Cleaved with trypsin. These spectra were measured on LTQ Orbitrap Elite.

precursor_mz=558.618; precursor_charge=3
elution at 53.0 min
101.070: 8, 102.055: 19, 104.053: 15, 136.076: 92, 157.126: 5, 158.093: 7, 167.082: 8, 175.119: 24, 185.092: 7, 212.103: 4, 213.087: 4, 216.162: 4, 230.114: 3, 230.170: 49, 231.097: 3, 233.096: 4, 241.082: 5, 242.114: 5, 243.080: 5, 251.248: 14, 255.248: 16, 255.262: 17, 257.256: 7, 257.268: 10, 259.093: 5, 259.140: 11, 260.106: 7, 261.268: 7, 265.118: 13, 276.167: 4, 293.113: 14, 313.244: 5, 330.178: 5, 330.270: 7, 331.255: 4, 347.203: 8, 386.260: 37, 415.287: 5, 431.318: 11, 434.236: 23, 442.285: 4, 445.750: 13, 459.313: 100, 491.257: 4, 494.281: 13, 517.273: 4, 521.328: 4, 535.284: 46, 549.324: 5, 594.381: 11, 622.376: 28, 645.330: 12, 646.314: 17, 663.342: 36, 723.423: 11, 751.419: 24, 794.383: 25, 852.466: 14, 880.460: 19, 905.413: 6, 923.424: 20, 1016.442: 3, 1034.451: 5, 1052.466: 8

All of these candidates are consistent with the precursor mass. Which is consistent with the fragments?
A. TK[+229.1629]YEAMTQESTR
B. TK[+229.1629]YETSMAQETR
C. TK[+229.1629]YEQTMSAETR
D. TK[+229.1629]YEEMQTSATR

The answer is D.

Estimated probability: 99%
Peak identities: 175.12 (y1), 276.17 (y2), 347.20 (y3), 434.24 (y4), 535.28 (y5), 663.34 (y6), 794.38 (y7), 923.42 (y8), 1052.47 (y9), 459.31 (b2), 622.38 (b3), 751.42 (b4), 880.46 (b5), 158.09 (y1-NH3), 259.14 (y2-NH3), 330.18 (y3-NH3), 517.27 (y5-H2O), 645.33 (y6-H2O), 646.31 (y6-NH3), 905.41 (y8-H2O), 1034.45 (y9-H2O), 442.29 (b2-NH3), 431.32 (a2), 594.38 (a3), 723.42 (a4), 852.47 (a5), 212.10 (int(QT-H2O)), 230.11 (int(QT)), 231.10 (int(EE-CO)), 241.08 (int(EE-H2O)), 259.09 (int(EE)), 260.11 (int(MQ)), 265.12 (int(YE-CO)), 293.11 (int(YE)), 521.33 (int(K[+229.1629]Y)), 101.07 (Q immonium), 102.06 (E immonium), 104.05 (M immonium), 136.08 (Y immonium), 230.17 (intact tag)